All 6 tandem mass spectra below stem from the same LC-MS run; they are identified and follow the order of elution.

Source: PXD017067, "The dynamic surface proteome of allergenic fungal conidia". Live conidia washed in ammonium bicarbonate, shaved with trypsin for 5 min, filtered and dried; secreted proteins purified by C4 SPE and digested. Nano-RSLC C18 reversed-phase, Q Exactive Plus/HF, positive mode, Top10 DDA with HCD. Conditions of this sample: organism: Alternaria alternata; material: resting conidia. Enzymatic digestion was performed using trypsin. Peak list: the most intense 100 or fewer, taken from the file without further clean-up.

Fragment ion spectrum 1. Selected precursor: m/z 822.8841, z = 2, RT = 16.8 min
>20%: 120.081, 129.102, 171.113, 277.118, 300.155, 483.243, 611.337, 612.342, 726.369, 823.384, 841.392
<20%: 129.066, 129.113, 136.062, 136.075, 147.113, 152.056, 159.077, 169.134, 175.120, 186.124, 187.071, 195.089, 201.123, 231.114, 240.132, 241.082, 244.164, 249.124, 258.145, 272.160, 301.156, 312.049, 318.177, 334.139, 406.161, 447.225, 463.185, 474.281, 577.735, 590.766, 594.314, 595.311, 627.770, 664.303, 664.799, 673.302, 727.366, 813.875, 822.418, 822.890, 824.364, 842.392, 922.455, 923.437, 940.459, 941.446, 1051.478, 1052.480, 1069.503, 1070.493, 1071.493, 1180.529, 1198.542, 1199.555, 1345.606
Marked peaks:
ion	m/z
y_1	147.113
y_3	318.177
y_4	474.281
y_5	611.337
y_6	726.369
y_7	841.392
y_8	940.459
y_9	1069.503
y_10	1198.542
y_11	1345.606
y_11²⁺	673.302
b_2	171.113
b_3	300.155
b_4	447.225
b_11²⁺	664.303
y_1-H2O	129.102
y_2-H2O	186.124
y_5-NH3	594.314
y_8-H2O	922.455
y_8-NH3	923.437
y_9-H2O	1051.478
y_9-NH3	1052.480
y_10-H2O	1180.529
y_10-H2O²⁺	590.766
a_3	272.160
precursor-H2O²⁺	813.875
precursor²⁺	822.890
internal GE-CO	159.077
internal GE	187.071
internal EF-CO	249.124
internal EF	277.118
internal GEF	334.139
internal EFE	406.161
internal GEFE	463.185
immonium F	120.081
immonium R	129.113
b_3 isotope	301.156
y_5 isotope	612.342
b_11²⁺ isotope	664.799
y_7 isotope	842.392
y_10 isotope	1199.555
Possible peptides: {"IGEFEEVDDHRNGK": 0.99}
Modifications: none
Mass error: -0.2 ppm
Bonds covered: 11 of 13
Observed mass: 1643.754 Da
Specificity: one end was not made by the enzyme
Order not fixed by the main ion series: I1-G2, N12-G13

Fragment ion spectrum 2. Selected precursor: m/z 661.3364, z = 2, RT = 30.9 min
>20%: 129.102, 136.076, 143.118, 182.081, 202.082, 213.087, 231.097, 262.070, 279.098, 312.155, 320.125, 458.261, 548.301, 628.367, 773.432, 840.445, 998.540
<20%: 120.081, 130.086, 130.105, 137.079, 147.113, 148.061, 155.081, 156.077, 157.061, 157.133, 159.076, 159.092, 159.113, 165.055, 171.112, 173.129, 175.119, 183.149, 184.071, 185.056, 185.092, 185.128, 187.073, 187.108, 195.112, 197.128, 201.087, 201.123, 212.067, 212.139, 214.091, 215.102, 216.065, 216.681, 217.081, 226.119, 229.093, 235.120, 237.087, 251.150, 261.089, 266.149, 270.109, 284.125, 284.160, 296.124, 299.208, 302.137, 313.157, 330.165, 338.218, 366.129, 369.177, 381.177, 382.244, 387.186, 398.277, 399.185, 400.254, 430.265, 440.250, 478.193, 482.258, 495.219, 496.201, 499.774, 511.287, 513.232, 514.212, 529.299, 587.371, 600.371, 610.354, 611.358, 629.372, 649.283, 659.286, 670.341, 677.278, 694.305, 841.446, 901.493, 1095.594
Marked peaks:
ion	m/z
y_1	182.081
y_2	296.124
y_6	694.305
b_2	171.112
b_3	299.208
b_4	400.254
b_5	529.299
b_6	628.367
b_8	840.445
y_2-NH3	279.098
y_3-NH3	366.129
y_6-NH3	677.278
b_4-H2O	382.244
b_5-H2O	511.287
b_6-H2O	610.354
a_2	143.118
a_6	600.371
internal DVS-H2O	284.125
internal DVS	302.137
internal VPD	312.155
internal TEV	330.165
internal PDVS	399.185
internal KTEV	458.261
internal PDVSN	513.232
immonium Y	136.076
immonium Y isotope	137.079
internal VPD isotope	313.157
b_6-H2O isotope	611.358
b_6 isotope	629.372
b_8 isotope	841.446
Possible peptides: {"GIKTEVPDVSNY": 0.99}
Modifications: none
Mass error: +1.6 ppm
Bonds covered: 8 of 11
Observed mass: 1320.658 Da
Specificity: one end was not made by the enzyme
Order not fixed by the main ion series: G1-I2, P7-D8, V9-S10

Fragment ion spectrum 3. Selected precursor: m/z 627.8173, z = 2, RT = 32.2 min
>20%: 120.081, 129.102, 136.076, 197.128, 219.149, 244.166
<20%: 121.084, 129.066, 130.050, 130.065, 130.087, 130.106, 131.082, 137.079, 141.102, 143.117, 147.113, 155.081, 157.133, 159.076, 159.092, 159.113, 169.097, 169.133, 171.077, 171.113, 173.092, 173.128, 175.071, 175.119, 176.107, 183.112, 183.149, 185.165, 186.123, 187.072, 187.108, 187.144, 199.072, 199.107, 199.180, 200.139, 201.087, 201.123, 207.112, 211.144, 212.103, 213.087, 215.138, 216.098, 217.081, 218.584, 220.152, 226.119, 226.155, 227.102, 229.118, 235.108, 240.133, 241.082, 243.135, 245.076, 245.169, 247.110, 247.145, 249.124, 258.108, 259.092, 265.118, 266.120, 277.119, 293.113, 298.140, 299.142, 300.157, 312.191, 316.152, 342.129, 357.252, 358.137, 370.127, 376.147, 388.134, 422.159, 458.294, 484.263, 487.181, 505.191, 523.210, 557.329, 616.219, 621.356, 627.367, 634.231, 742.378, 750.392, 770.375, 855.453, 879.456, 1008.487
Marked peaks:
ion	m/z
y_1	147.113
y_2	244.166
y_3	357.252
y_4	458.294
y_5	621.356
y_6	750.392
y_7	879.456
y_8	1008.487
b_2	247.145
y_1-H2O	129.102
y_1-NH3	130.087
y_2-H2O	226.155
a_2	219.149
internal TIP	312.191
internal EEE-H2O	370.127
internal EEE	388.134
internal EEY	422.159
immonium F	120.081
immonium Y	136.076
immonium F isotope	121.084
immonium Y isotope	137.079
a_2 isotope	220.152
y_2 isotope	245.169
Possible peptides: {"VFEEEYTIPK": 0.95}
Modifications: none
Mass error: +1.7 ppm
Bonds covered: 8 of 9
Observed mass: 1253.620 Da
Specificity: one end was not made by the enzyme
Order not fixed by the main ion series: V1-F2

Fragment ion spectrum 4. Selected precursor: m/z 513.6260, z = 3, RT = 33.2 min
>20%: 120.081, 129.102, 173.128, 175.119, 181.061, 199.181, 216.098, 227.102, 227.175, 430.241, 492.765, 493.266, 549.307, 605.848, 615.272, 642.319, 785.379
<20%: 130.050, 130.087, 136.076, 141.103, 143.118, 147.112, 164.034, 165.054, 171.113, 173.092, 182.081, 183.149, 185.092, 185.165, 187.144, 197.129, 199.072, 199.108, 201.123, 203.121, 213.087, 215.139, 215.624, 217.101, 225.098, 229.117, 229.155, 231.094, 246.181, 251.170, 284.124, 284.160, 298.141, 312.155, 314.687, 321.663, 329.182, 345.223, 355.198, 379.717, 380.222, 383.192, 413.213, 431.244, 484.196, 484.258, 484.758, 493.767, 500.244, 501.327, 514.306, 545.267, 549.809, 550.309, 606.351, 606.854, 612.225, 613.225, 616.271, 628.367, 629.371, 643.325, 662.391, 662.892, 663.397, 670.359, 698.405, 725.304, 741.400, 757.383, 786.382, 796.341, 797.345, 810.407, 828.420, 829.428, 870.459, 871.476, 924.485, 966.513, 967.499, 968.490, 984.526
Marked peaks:
ion	m/z
y_1	175.119
y_3	345.223
y_4	501.327
y_4²⁺	251.170
y_7²⁺	379.717
y_9	984.526
y_9²⁺	492.765
y_10²⁺	549.307
y_11²⁺	605.848
y_12²⁺	662.391
b_2	216.098
b_3	329.182
y_6-NH3	670.359
y_7-NH3	741.400
y_9-H2O	966.513
y_9-NH3	967.499
b_2-NH3	199.072
b_3-NH3	312.155
internal PEA	298.141
b_2 isotope	217.101
y_7²⁺ isotope	380.222
y_9²⁺ isotope	493.266
y_9²⁺ 2nd isotope	493.767
y_10²⁺ isotope	549.809
y_10²⁺ 2nd isotope	550.309
y_11²⁺ isotope	606.351
y_11²⁺ 2nd isotope	606.854
y_12²⁺ isotope	662.892
y_12²⁺ 2nd isotope	663.397
Possible peptides: {"SQILLPEAADRLGR": 0.99}
Modifications: none
Mass error: -1.0 ppm
Bonds covered: 8 of 13
Observed mass: 1537.856 Da
Specificity: one end was not made by the enzyme
Order not fixed by the main ion series: S1-Q2, P6-E7, A8-D10, L12-G13

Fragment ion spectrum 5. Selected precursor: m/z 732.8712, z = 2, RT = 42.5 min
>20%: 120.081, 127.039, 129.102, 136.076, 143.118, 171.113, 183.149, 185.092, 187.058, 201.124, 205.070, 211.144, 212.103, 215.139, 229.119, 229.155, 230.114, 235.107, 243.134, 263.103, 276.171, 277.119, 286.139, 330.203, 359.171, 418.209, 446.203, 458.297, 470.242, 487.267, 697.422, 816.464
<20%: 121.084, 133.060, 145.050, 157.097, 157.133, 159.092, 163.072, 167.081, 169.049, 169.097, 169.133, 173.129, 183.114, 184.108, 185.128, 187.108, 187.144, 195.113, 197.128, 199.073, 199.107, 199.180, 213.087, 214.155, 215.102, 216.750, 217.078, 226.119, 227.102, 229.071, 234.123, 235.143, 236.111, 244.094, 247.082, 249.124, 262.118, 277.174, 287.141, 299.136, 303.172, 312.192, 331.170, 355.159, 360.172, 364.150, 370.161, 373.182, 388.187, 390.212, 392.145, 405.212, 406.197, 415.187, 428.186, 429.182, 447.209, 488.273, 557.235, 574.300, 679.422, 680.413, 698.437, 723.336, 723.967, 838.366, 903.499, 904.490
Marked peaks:
ion	m/z
y_3	330.203
y_4	458.297
y_7	816.464
y_8	903.499
b_2	171.113
b_3	286.139
y_2-H2O	215.139
y_3-H2O	312.192
a_2	143.118
internal SPN	299.136
internal PNF	359.171
internal FES	364.150
internal NFK	390.212
internal DFE	392.145
internal SPNF	446.203
internal PNFK	487.267
immonium F	120.081
immonium F isotope	121.084
b_3 isotope	287.141
internal PNF isotope	360.172
internal SPNF isotope	447.209
internal PNFK isotope	488.273
Possible peptides: {"GLDFESPNFKPLT": 0.99}
Modifications: none
Mass error: -1.2 ppm
Bonds covered: 6 of 12
Observed mass: 1463.728 Da
Specificity: one end was not made by the enzyme
Order not fixed by the main ion series: G1-L2, F4-E5, P7-F9, P11-T13

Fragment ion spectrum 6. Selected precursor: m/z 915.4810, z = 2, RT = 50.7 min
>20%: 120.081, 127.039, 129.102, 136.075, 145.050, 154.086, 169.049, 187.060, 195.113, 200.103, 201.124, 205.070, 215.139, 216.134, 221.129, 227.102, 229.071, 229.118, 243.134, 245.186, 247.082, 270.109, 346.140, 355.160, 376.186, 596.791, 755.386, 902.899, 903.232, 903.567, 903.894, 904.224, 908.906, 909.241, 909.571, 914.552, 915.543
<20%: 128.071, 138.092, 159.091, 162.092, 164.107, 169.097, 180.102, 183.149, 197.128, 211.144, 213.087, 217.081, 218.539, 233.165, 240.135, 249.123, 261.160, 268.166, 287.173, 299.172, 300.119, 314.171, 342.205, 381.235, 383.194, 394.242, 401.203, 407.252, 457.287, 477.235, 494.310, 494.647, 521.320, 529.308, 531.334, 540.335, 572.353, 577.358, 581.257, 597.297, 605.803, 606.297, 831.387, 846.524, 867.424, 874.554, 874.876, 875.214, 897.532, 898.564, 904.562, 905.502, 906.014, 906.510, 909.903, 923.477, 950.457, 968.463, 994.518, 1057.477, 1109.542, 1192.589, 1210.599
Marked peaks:
ion	m/z
y_2	245.186
b_2	243.134
b_3	314.171
b_4	401.203
b_5	529.308
b_7	755.386
b_9	923.477
b_10	994.518
b_11	1109.542
b_12	1210.599
b_12²⁺	605.803
y_3-H2O	342.205
b_4-H2O	383.194
b_12-H2O	1192.589
b_12-H2O²⁺	596.791
a_2	215.139
internal PAA	240.135
internal ASK	287.173
internal PAAD	355.160
internal FLD	376.186
internal DTFL	477.235
internal PEPAAD	581.257
immonium F	120.081
b_12-H2O²⁺ isotope	597.297
Possible peptides: {"LEASKPEPAADTFLDLL": 0.99}
Modifications: none
Mass error: +0.9 ppm
Bonds covered: 10 of 16
Observed mass: 1828.947 Da
Specificity: one end was not made by the enzyme
Order not fixed by the main ion series: L1-E2, P6-E7, P8-A9, F13-D15